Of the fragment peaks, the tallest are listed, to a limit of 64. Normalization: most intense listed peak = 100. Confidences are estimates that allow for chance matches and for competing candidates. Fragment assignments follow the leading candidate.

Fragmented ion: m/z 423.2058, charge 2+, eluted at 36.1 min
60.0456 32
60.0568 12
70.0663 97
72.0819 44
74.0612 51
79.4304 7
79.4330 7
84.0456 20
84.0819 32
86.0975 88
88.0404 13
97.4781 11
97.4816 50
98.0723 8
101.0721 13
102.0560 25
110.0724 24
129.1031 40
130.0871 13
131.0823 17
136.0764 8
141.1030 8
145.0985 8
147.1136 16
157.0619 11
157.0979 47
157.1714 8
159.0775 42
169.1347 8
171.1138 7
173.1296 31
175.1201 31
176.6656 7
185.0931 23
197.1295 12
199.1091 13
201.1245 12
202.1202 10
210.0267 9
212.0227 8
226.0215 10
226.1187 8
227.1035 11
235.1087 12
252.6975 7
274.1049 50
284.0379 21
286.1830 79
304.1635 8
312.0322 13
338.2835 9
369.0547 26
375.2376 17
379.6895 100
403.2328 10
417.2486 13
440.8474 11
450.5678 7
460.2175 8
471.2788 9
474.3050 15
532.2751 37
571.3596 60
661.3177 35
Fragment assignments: 175.1201: y1 +R | 304.1635: y2 +E | 417.2486: y3 +I | 532.2751: y4 +D | 661.3177: y5 +E | 379.6895: y6 2+ +P | 185.0931: b2 +SP | 60.0456: a1 | 157.0979: a2 | 70.0663: P immonium | 84.0456: E-H2O immonium | 86.0975: L/I immonium | 88.0404: D immonium | 102.0560: E immonium
Leading candidate: SPEDIER (prob. 0.98)
Formula: C34H56N10O15
Error: +5.2 ppm
Intensity explained: 38%
Backbone bonds with an ion: 6 of 6
Neutral mass: 844.397 Da
Peptide ends: one end was not made by the enzyme
Order not shown by the fragments: none

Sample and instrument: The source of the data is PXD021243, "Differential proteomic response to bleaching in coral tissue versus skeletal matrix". The sample: organism: Montipora capitata; material: skeletal matrix; treatment: non-bleached. Digestion protease: trypsin. Tandem mass spectra were obtained on Q Exactive by means of HCD fragmentation.